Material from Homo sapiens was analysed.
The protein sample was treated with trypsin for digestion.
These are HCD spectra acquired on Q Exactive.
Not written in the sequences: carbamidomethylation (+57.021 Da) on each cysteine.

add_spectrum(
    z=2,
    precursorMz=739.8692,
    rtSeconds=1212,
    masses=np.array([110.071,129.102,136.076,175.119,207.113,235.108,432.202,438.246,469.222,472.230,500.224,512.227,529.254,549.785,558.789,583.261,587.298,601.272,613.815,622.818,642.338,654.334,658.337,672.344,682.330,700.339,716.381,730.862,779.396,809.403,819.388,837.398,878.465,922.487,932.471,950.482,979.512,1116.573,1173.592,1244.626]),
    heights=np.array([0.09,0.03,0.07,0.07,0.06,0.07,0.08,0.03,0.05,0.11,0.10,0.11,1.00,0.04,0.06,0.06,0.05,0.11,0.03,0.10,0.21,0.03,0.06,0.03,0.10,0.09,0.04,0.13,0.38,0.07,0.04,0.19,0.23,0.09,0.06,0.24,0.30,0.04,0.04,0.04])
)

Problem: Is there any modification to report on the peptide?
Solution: No, none.

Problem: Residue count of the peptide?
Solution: Residues: 13.

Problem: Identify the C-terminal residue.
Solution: Arginine, R.

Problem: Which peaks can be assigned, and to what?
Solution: immonium H 110.071; immonium Y 136.076; y1 175.119; a2 207.113; b2 235.108; y3 432.202; a5 472.230; b5 500.224; y4-NH3 512.227; y4 529.254; y9-H2O^2 549.785; y9^2 558.789; b6-H2O 583.261; y10^2 587.298; b6 601.272; y11-H2O^2 613.815; y11^2 622.818; y5 642.338; y12^2 658.337; a7 672.344; b7-H2O 682.330; b7 700.339; precursor-H2O^2 730.862; y6 779.396; a8 809.403; b8-H2O 819.388; b8 837.398; y7 878.465; a9 922.487; b9-H2O 932.471; b9 950.482; y8 979.512; y9 1116.573; y10 1173.592; y11 1244.626

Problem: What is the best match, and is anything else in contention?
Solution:
1. YAAGHTVHLPPCR (prob. 99%)

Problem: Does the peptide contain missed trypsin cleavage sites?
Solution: There are none.